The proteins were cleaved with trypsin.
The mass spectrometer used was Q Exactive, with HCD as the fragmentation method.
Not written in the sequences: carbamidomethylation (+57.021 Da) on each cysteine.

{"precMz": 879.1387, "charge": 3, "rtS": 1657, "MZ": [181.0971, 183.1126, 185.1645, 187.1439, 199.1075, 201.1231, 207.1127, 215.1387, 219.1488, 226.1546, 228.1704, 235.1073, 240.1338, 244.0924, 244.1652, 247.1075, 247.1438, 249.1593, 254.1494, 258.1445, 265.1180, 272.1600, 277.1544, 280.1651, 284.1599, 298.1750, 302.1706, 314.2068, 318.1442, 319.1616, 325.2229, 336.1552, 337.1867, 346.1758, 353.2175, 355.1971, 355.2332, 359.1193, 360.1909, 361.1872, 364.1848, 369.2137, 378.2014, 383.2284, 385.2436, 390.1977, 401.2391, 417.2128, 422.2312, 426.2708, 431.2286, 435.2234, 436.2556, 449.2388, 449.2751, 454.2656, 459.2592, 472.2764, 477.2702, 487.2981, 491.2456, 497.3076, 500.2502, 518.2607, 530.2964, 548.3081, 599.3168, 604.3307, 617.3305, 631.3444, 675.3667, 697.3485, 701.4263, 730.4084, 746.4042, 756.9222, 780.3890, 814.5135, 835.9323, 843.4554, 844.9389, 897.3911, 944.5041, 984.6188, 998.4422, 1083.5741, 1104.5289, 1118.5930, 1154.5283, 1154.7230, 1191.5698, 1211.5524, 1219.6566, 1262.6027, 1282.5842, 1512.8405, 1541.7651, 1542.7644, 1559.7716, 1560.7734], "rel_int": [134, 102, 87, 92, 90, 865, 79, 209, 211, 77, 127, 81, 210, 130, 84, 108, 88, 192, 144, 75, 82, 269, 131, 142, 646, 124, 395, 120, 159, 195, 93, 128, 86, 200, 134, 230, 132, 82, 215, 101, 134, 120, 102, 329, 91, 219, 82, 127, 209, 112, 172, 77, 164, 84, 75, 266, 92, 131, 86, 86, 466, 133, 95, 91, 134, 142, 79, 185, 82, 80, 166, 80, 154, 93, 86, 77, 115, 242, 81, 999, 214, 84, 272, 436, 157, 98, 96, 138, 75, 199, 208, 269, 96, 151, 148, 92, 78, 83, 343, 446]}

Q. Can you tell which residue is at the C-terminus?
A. Lysine, K.

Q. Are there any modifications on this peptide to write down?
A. No, there is none to report.

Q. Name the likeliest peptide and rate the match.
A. TVTVAYTLVKPTVASCTPAAITAGDK
Confidence: very high, 99%

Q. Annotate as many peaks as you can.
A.
181.10	internal PT-H2O
183.11	b2-H2O
187.14	internal TL-CO
199.11	internal PT
201.12	b2
207.11	internal AY-CO
215.14	internal TL
226.15	internal KP
228.17	internal VK
235.11	internal AY
240.13	internal PAA
244.09	internal AGD
247.11	internal YT-H2O
254.15	internal TVA-H2O
258.14	internal VAS
265.12	internal YT
272.16	internal TVA
280.17	internal PTV-H2O
284.16	b3-H2O
298.18	internal PTV
302.17	b3
314.21	internal TLV
318.14	internal AYT-H2O
319.16	y3
325.22	internal VKP
336.16	internal AYT
353.22	internal PAAI
360.19	internal YTL-H2O
369.21	internal PTVA
378.20	internal YTL
383.23	b4-H2O
390.20	y4
401.24	b4
422.23	y9^2
426.27	internal VKPT
435.22	internal TVAY
449.24	internal AYTL
454.27	b5-H2O
472.28	b5
477.27	internal YTLV
491.25	y5
604.33	y6
617.33	b6-H2O
675.37	y7
746.40	y8
780.39	y16^2
843.46	y9
944.50	y10
1104.53	y11
1191.57	y12
1262.60	y13
1541.77	y16-H2O
1542.76	y16-H2O+i
1559.77	y16
1560.77	y16+i

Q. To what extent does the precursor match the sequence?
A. The error is +0.2 ppm relative to the theoretical m/z of 879.1386.